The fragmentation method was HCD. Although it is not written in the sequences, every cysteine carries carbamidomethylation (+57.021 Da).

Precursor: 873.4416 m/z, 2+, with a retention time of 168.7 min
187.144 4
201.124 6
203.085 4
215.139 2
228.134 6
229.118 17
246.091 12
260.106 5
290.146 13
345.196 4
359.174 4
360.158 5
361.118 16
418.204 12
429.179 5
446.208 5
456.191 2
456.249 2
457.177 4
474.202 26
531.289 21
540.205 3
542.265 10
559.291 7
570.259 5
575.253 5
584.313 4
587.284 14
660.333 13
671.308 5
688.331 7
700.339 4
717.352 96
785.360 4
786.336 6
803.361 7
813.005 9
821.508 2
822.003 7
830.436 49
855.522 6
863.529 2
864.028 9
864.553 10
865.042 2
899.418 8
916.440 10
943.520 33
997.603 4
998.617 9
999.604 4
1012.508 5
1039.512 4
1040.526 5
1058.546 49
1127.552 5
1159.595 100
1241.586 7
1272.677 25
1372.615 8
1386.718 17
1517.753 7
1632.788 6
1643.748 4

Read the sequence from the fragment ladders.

The precursor appears at m/z 873.4416 with charge 2+; its neutral mass is 1744.869 Da.

y-ion series, C-terminus onward, starting at 19.018 (water plus a proton):
y2 290.146: +271.128 = a gap, perhaps D + R
y3 418.204: +128.058 = Q
y4 531.289: +113.085 = L/I
y5 660.333: +129.044 = E
y6 717.352: +57.019 = G
y7 830.436: +113.084 = L/I
y8 943.520: +113.084 = L/I
y9 1058.546: +115.026 = D
y10 1159.595: +101.049 = T
y11 1272.677: +113.082 = L/I
y12 1386.718: +114.041 = N
y13 1517.753: +131.035 = M
y14 1632.788: +115.035 = D
How far from the last y ion to MH+? 113.09 = L/I

Here is the b series, read from the N-terminus and starting from a proton (1.007):
b2 229.118: +228.111 = a gap, perhaps D + L/I, or E + V, or M + P
b3 360.158: +131.040 = M
b4 474.202: +114.044 = N
b5 587.284: +113.082 = L/I
b6 688.331: +101.047 = T
b7 803.361: +115.030 = D
b8 916.440: +113.079 = L/I

That gives LDMNLTDLLGELQ[gap 271.128]; these steps do not settle the rest. Mass does not tell L from I, so L stands for either.

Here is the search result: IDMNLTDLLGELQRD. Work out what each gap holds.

- RD: calculated 271.128, observed 271.128
Whole peptide: calculated 1744.867 Da, measured 1744.869.

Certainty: firm
Marked peaks:
- 1159.595: y10
- 717.352: y6
- 1058.546: y9
- 830.436: y7
- 943.520: y8
- 474.202: b4
- 1272.677: y11
- 531.289: y4
- 1386.718: y12
- 229.118: b2
- 361.118: DMN internal
- 587.284: b5
- 660.333: y5
- 290.146: y2
- 246.091: MN internal
- 418.204: y3
- 916.440: b8
- 899.418: b8-NH3
- 803.361: b7
- 1517.753: y13
- 688.331: b6
- 559.291: a5
- 201.124: a2
- 786.336: b7-NH3
- 228.134: NL internal
- 1632.788: y14
- 570.259: b5-NH3
- 671.308: b6-NH3
- 446.208: a4
- 360.158: b3
- 1012.508: b9-NH3
- 359.174: MNL internal
- 187.144: LT-CO internal
- 457.177: b4-NH3
- 456.191: b4-H2O
- 215.139: LT internal